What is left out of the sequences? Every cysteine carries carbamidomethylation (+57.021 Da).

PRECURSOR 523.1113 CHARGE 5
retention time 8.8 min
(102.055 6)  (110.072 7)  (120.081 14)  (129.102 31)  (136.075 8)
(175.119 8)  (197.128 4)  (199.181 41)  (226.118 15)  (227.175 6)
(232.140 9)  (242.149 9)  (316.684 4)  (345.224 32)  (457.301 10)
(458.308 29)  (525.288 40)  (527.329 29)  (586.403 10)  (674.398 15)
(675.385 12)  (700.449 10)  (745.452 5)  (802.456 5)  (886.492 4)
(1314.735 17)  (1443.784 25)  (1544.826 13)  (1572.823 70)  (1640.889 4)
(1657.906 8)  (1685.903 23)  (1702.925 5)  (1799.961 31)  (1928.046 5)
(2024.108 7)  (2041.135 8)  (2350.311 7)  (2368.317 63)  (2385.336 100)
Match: IIPRHLQLAIRNDEELNKLLGR (probable, 90%)
PTMs: none; Chemical formula: C115H199N37O32; Calculated monoisotopic mass: 2610.5082 Da; Precursor error: +4.6 ppm; Explained intensity: 44%; Bonds covered: 7 of 21; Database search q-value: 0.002; Observed mass: 2610.520 Da; Order not shown by the fragments: P3-L16
Ions assigned:
  2385.336 y20
  2368.317 y20-17
  199.181 a2
  345.224 y3
  458.308 y4
  586.403 y5
  700.449 y6
  242.149 int LQ
  232.140 y2
  175.119 y1
  110.072 imm(H)
  227.175 b2
  102.055 imm(E)

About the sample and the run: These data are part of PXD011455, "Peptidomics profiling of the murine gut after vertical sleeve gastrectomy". Organism: Mus musculus. Was there a digestion step? No, the peptides were measured without protease treatment. What were the spectra measured on? Q Exactive.